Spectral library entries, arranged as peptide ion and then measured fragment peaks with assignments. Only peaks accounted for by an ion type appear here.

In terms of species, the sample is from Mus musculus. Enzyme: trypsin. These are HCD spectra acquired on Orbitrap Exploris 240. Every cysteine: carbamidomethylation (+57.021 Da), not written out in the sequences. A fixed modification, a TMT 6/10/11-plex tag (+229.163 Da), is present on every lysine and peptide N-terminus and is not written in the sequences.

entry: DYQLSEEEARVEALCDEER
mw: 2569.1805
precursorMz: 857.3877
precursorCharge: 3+
x: [112.085, 136.074, 158.090, 175.116, 230.166, 304.157, 345.192, 433.197, 508.254, 636.310, 674.307, 708.248, 749.392, 836.422, 851.717, 892.369, 965.463, 1021.408, 1069.482, 1094.507, 1120.472, 1223.548]
abundance: [232, 476, 171, 1000, 992, 494, 450, 678, 184, 798, 505, 145, 325, 244, 187, 318, 252, 396, 446, 185, 274, 192]
ann: ["immonium R-NH3", "immonium Y", "y1-NH3", "y1", "tag ion", "y2", "b1", "y3", "b2", "b3", "y11^2", "y5", "b4", "b5", "p-NH3^3", "y7", "b6", "y8", "b16^2", "b7", "y9", "b8"]
Assignment confidence: firm

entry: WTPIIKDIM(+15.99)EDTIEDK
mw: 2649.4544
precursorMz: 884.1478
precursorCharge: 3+
x: [183.146, 211.140, 230.166, 376.270, 388.249, 416.243, 489.295, 491.294, 517.289, 599.382, 620.335, 656.895, 713.434, 727.421, 733.416, 796.498, 834.463, 840.504, 862.811, 863.145, 949.487, 1078.528, 1161.562, 1274.644, 1389.669]
abundance: [81, 58, 1000, 602, 178, 357, 113, 131, 371, 59, 207, 480, 94, 149, 108, 116, 285, 77, 342, 591, 92, 103, 145, 135, 85]
ann: ["internal-PI-CO", "internal-PI", "tag ion", "y1", "a1", "b1", "a2", "y2", "b2", "b6^2", "y3", "b7^2", "b8^2", "b4", "y4", "internal-PIIKD", "y5", "b5", "p-CH4SO^3", "p-CH4SO^3 iso1", "y6", "y7", "y8-CH4SO", "y9-CH4SO", "y10-CH4SO"]
Assignment confidence: firm

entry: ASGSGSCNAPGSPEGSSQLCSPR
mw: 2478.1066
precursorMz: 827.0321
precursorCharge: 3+
x: [133.041, 155.079, 199.105, 227.099, 230.167, 242.110, 255.141, 272.167, 275.077, 301.203, 359.198, 388.233, 445.254, 519.226, 532.285, 589.305, 609.273, 632.308, 648.342, 658.325, 676.335, 760.364, 808.368, 836.363, 847.394, 922.410, 934.425, 950.404, 991.446, 993.446, 1021.440, 1120.485, 1217.537, 1361.587, 1458.639]
abundance: [271, 399, 201, 195, 151, 312, 128, 180, 163, 125, 188, 119, 141, 218, 258, 508, 180, 218, 200, 253, 556, 131, 219, 455, 229, 238, 178, 949, 779, 407, 571, 321, 1000, 217, 532]
ann: ["immonium C(cam)", "internal-PG", "internal-PE-CO", "internal-PE", "tag ion", "internal-PGS", "y2-NH3", "y2", "internal-CN", "b1", "y3", "b2", "b3", "y4", "b4", "b5", "y11^2", "y5", "a6", "b6-H2O", "b6", "y6", "a7", "b7", "y7", "a8", "y8", "b8", "y9", "a9", "b9", "y10", "y11", "y13", "y14"]
Assignment confidence: firm

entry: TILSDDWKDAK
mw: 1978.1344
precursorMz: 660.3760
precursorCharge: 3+
x: [159.089, 230.166, 303.218, 331.212, 376.270, 416.301, 444.295, 447.306, 460.295, 553.334, 557.378, 562.331, 610.846, 644.409, 711.873, 759.433, 766.909, 824.955, 874.458]
abundance: [79, 1000, 158, 487, 233, 138, 416, 807, 81, 771, 291, 316, 292, 108, 144, 361, 296, 111, 724]
ann: ["immonium W", "tag ion", "a1", "b1", "y1", "a2", "b2", "y2", "y4^2", "y5^2", "b3", "y3", "y6^2", "b4", "y8^2", "b5", "b9^2", "y10^2", "b6"]
Assignment confidence: firm

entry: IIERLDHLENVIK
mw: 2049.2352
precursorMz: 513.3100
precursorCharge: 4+
x: [110.070, 230.167, 343.249, 369.550, 376.270, 450.257, 485.292, 488.271, 489.352, 544.814, 545.308, 553.821, 585.371, 588.418, 610.362, 674.881, 702.459, 723.392, 731.902, 952.552, 969.576]
abundance: [170, 161, 51, 61, 710, 53, 1000, 77, 543, 84, 45, 828, 34, 51, 131, 229, 89, 55, 362, 51, 67]
ann: ["immonium H", "tag ion", "b1", "b7^3", "y1", "b9^3", "b6^2", "b10^3", "y2", "b7-H2O^2", "b7-NH3^2", "b7^2", "b3", "y3", "b8^2", "b9^2", "y4", "b10-NH3^2", "b10^2", "b6-NH3", "b6"]
Assignment confidence: firm

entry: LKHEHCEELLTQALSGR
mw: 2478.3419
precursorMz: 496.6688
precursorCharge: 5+
x: [110.070, 133.041, 158.090, 175.116, 230.110, 230.166, 232.136, 302.141, 319.167, 368.556, 419.283, 421.899, 432.249, 464.913, 483.803, 503.286, 507.926, 545.621, 552.331, 614.316, 631.341, 696.864, 761.385, 817.926]
abundance: [126, 62, 83, 114, 49, 68, 48, 64, 307, 120, 105, 100, 343, 479, 182, 337, 1000, 247, 329, 125, 72, 166, 547, 180]
ann: ["immonium H", "immonium C(cam)", "y1-NH3", "y1", "internal-TQ", "tag ion", "y2", "y3-NH3", "y3", "b5^3", "b3^2", "b6^3", "y4", "b7^3", "b4^2", "y5", "b8^3", "b9^3", "b5^2", "y6-NH3", "y6", "b7^2", "b8^2", "b9^2"]
Assignment confidence: firm